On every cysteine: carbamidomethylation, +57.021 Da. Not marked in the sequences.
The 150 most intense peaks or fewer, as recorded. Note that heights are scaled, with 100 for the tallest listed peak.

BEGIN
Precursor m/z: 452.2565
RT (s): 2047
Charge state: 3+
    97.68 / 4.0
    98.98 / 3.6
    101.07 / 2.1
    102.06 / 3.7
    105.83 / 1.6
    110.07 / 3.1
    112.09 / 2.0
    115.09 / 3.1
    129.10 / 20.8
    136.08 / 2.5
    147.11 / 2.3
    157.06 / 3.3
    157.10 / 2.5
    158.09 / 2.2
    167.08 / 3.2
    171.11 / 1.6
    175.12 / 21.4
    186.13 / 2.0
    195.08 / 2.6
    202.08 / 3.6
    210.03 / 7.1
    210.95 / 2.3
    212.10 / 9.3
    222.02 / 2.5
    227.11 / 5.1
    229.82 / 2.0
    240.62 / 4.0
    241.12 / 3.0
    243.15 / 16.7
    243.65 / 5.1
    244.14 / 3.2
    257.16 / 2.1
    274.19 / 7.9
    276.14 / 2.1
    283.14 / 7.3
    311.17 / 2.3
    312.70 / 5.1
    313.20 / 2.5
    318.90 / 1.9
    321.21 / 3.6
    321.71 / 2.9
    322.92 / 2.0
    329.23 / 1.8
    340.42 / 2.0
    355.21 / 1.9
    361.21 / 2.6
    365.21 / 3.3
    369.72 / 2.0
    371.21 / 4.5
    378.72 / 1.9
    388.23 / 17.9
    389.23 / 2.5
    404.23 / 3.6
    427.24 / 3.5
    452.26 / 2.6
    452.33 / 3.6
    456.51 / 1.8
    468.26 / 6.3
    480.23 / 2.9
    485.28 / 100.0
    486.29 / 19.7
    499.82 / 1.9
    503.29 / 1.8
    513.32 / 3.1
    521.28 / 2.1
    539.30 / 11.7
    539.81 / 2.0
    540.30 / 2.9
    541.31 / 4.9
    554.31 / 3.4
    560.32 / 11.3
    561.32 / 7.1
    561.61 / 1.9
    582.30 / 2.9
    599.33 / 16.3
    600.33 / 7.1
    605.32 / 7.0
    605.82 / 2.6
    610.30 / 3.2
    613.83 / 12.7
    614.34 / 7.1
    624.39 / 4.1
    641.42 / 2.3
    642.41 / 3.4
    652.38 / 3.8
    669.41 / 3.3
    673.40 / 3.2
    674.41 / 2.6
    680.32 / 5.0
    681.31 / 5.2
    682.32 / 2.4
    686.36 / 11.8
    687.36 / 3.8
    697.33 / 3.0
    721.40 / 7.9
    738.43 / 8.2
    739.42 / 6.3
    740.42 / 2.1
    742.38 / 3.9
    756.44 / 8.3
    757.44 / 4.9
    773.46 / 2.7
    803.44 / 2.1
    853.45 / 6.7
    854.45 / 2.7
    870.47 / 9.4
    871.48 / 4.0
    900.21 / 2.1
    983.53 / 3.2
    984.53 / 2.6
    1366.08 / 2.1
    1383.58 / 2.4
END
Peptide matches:
#1 KSRPSLSNPNVR (prob. 99%)
Mods: none
Precursor mass error: -0.0 ppm
Backbone bonds with an ion: 8 of 11
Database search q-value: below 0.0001
Protein: Uncharacterized protein (LtaPh_1507700, A0A640KDV4)
Taxon: Leishmania tarentolae
Residues whose order the peaks leave open: S2-R3, P4-L6
Matched peaks: [(175.12, "y(1)"), (274.19, "y(2)"), (388.23, "y(3)"), (485.28, "y(4)"), (243.15, "y(4) 2+"), (599.33, "y(5)"), (686.36, "y(6)"), (983.53, "y(9)"), (613.83, "y(11) 2+"), (669.41, "b(6)"), (756.44, "b(7)"), (378.72, "b(7) 2+"), (870.47, "b(8)"), (158.09, "y(1)-NH3"), (257.16, "y(2)-NH3"), (371.21, "y(3)-NH3"), (468.26, "y(4)-NH3"), (582.30, "y(5)-NH3"), (605.32, "y(11)-NH3 2+"), (355.21, "b(3)-NH3"), (539.30, "b(5)-NH3"), (652.38, "b(6)-NH3"), (738.43, "b(7)-H2O"), (739.42, "b(7)-NH3"), (369.72, "b(7)-H2O 2+"), (853.45, "b(8)-NH3"), (427.24, "b(8)-NH3 2+"), (641.42, "a(6)"), (202.08, "int. SN"), (212.10, "int. NP"), (244.14, "int. SR"), (311.17, "int. PNV"), (112.09, "imm(R-NH3)"), (243.65, "y(4) 2+ isotope"), (389.23, "y(3) isotope"), (486.29, "y(4) isotope"), (600.33, "y(5) isotope"), (605.82, "y(11)-NH3 2+ isotope"), (614.34, "y(11) 2+ isotope"), (687.36, "y(6) isotope"), (740.42, "b(7)-NH3 isotope"), (757.44, "b(7) isotope"), (854.45, "b(8)-NH3 isotope"), (871.48, "b(8) isotope"), (984.53, "y(9) isotope")]

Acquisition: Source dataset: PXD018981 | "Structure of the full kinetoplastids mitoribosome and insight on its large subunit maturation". Species in the dataset: Leishmania tarentolae and Trypanosoma cruzi cruzi. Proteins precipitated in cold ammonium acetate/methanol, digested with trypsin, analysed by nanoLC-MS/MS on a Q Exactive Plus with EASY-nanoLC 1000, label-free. Protease used: trypsin.